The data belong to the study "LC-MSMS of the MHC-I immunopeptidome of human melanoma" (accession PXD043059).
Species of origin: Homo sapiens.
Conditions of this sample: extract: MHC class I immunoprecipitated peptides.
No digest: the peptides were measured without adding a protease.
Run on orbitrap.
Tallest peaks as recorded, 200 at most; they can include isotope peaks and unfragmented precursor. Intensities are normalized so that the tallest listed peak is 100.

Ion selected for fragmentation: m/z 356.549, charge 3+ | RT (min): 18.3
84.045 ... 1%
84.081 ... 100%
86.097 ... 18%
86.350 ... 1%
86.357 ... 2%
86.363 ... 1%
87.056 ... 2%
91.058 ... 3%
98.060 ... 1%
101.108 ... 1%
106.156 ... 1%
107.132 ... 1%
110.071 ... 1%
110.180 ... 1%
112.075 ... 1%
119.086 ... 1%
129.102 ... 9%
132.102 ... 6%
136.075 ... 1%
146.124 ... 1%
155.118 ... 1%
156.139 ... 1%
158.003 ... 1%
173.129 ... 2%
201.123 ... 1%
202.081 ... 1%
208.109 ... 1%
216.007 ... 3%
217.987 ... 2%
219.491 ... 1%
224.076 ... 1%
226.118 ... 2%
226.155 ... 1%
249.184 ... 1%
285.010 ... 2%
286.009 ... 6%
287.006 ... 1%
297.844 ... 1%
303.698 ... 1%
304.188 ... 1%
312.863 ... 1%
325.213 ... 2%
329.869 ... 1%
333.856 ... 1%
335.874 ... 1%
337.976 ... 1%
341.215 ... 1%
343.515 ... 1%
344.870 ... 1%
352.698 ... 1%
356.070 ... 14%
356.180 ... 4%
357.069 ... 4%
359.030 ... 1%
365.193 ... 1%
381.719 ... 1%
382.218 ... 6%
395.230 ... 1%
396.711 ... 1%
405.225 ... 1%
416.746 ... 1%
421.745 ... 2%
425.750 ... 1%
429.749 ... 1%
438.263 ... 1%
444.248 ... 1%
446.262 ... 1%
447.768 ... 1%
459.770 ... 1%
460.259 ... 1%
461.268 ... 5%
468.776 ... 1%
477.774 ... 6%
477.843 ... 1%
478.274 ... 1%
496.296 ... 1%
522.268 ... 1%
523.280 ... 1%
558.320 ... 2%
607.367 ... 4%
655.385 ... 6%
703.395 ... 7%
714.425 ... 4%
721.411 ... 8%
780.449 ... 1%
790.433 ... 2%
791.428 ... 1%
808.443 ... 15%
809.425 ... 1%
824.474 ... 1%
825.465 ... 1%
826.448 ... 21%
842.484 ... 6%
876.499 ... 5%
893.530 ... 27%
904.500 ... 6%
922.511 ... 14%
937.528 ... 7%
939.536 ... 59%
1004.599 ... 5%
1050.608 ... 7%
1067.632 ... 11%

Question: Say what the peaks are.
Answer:
mz,ion
84.081,immonium K-NH3
939.536,y8
86.097,immonium L/I
922.511,y8-NH3
1067.632,prec
721.411,internal-PQRPKN
132.102,y1
382.218,internal-PQR
842.484,y7
461.268,y4
607.367,b5
714.425,y6
558.320,y5
421.745,y7 2+
87.056,immonium N
304.188,b5 2+
101.108,a1
496.296,internal-RPKN
416.746,b7-NH3 2+
460.259,b8-NH3 2+
468.776,b8 2+
459.770,b8-H2O 2+
824.474,y7-H2O
444.248,y4-NH3
226.155,b2
201.123,y2-H2O
84.045,immonium Q-NH3

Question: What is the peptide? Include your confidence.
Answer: KPQRPKNSL [secure]

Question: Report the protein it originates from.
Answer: Exocyst complex component 4 (EXOC4, Q96A65), residues 433 to 441.

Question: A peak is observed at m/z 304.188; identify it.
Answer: m/z 304.188 is b5 2+: the first 5 residues (KPQRP), charge 2+.

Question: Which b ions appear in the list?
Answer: b2, b5 and b8.

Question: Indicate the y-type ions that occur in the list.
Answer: y1, y4, y5, y6, y7 and y8.